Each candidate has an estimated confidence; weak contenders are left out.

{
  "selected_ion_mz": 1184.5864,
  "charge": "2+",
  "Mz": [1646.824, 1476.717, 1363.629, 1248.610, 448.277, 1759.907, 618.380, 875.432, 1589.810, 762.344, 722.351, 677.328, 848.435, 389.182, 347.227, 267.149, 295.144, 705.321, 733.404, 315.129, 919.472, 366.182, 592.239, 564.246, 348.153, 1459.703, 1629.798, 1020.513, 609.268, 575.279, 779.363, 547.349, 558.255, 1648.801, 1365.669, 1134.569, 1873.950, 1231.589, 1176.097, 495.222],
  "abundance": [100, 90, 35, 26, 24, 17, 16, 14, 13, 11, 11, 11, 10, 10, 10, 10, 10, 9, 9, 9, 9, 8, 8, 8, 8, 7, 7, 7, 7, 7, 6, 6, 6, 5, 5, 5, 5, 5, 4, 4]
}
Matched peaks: 1646.824 is y16 | 1476.717 is y14 | 1363.629 is y13 | 1248.610 is y12 | 448.277 is y4 | 1759.907 is y17 | 618.380 is y6 | 875.432 is b8-NH3 | 1589.810 is y15 | 762.344 is b7-NH3 | 722.351 is b6 | 848.435 is y8 | 347.227 is y3 | 267.149 is a2 | 295.144 is b2 | 705.321 is b6-NH3 | 733.404 is y7 | 315.129 is internal AEN | 919.472 is y9 | 366.182 is b3 | 592.239 is b5-NH3 | 348.153 is internal FAE | 1459.703 is y14-NH3 | 1629.798 is y16-NH3 | 1020.513 is y10 | 609.268 is b5 | 779.363 is b7 | 547.349 is y5 | 1134.569 is y11 | 1873.950 is y18 | 1231.589 is y12-NH3 | 495.222 is b4
Proposed peptides: {"FFAENLGILDNNTADDAVTTVK": 0.99}
Mods: none | Elemental formula: C104H162N26O37 | Calculated mass: 2367.1594 Da | Error: -0.5 ppm | Bond coverage: 18 of 21 | Source protein: Outer membrane receptor proteins, mostly Fe transport (SAMN05444388_101690, A0A1M5H4G5) | Protein positions: 594-615 | Taxon: Flavobacterium johnsoniae | Order not shown by the fragments: T20-K22

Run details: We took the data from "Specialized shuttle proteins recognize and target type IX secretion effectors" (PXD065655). Species of origin: Flavobacterium johnsoniae. The digest was prepared with trypsin. The instrument was Q Exactive Plus. These are deconvoluted peaks, so an ion of higher charge, the precursor included, can appear at its 1+ m/z.